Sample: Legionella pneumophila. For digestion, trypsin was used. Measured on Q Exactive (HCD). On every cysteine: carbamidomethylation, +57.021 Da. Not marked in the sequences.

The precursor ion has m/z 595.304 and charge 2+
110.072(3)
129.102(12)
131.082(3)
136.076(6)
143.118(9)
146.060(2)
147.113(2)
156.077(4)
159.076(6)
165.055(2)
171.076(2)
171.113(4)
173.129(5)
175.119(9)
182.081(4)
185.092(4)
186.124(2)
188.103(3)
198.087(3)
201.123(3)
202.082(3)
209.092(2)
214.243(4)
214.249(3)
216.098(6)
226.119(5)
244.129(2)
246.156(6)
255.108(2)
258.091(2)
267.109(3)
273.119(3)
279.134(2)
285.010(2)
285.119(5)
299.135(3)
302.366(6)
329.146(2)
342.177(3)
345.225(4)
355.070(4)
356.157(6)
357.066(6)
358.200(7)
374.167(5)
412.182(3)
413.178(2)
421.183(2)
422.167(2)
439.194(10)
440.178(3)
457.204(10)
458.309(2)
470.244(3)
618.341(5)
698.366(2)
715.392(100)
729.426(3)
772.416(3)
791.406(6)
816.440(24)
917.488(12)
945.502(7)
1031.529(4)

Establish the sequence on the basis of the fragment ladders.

For the precursor at m/z 595.304 in charge state 2+, the neutral mass is 1188.593 Da.

y series | from C-terminus | start H2O + H+ (19.018):
y1 175.119: +156.101 = R
y2 246.156: +71.037 = A
y3 345.225: +99.069 = V
y4 458.309: +113.084 = L/I
y5 618.341: +160.032 = C(+57.02)
y6 715.392: +97.051 = P
y7 816.440: +101.048 = T
y8 917.488: +101.048 = T
y9 1031.529: +114.041 = N
Whole peptide (MH+) minus the last y ion: 158.07 = a mass that would fit A + S, or G + T

Stepping through the b ions from the N-terminus, beginning from a proton (1.007):
b2 159.076: +158.069 = a mass that would fit A + S, or G + T
b3 273.119: +114.043 = N
b4 374.167: +101.048 = T

Reading, N- to C-terminus: [158.069]NTTPCLVAR (unresolved stretches are given as masses). L stands for leucine or isoleucine, which have the same mass.

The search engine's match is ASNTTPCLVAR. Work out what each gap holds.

158.069 Da is AS, whose residues add up to 158.069.
Total: 1188.592 Da calculated, 1188.593 Da from the precursor.

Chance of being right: 0.99
Identified fragments: 175.119 y1 | 246.156 y2 | 345.225 y3 | 458.309 y4 | 618.341 y5 | 715.392 y6 | 358.200 y6(2+) | 816.440 y7 | 917.488 y8 | 1031.529 y9 | 159.076 b2 | 273.119 b3 | 374.167 b4 | 698.366 y6-17 | 255.108 b3-18 | 356.157 b4-18 | 457.204 b5-18 | 131.082 a2 | 143.118 int VA-28 | 171.113 int VA | 188.103 int NT-28 | 198.087 int NT-18 | 202.082 int SN | 216.098 int NT | 258.091 int PC | 470.244 int PCLV